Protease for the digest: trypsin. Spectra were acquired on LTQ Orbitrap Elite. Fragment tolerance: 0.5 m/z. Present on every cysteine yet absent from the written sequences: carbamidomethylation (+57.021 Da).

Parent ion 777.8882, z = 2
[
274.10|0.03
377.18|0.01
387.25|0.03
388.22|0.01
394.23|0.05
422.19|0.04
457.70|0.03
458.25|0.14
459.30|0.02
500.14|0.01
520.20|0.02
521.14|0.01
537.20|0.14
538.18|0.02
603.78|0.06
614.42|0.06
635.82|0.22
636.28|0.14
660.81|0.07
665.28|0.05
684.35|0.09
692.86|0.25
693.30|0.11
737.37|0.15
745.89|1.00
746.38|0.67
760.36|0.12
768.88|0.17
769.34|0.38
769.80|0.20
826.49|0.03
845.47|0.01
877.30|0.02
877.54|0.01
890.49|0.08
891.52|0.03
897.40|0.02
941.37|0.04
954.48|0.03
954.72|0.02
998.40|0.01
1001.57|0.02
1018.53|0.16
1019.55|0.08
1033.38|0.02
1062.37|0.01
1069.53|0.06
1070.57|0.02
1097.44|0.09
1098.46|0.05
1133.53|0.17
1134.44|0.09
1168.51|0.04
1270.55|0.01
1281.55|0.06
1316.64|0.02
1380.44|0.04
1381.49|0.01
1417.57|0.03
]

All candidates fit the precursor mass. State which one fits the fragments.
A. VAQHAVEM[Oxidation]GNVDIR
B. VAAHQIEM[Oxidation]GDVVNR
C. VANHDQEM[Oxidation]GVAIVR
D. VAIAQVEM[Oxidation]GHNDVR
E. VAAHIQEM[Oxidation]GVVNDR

C
Matching b and y ions: 2 for A, 3 for B, 20 for C, 6 for D and 2 for E.

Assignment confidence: confident
What each peak is: 769.34 precursor-H2O^2+; 692.86 y12^2+; 635.82 y11^2+; 769.80 precursor-NH3^2+; 1133.53 y10; 1018.53 y9; 537.20 b5; 458.25 y4; 1134.44 y10 iso1; 1097.44 b10; 1019.55 y9 iso1; 890.49 y8; 614.42 y6; 1281.55 b12; 1069.53 a10; 394.23 a4; 665.28 b6; 1098.46 b10 iso1; 422.19 b4; 1168.51 b11; 941.37 b8; 387.25 y3; 274.10 y2; 891.52 y8 iso1; 538.18 b5 iso1; 1001.57 y9-NH3; 520.20 b5-NH3; 459.30 y4 iso1; 998.40 b9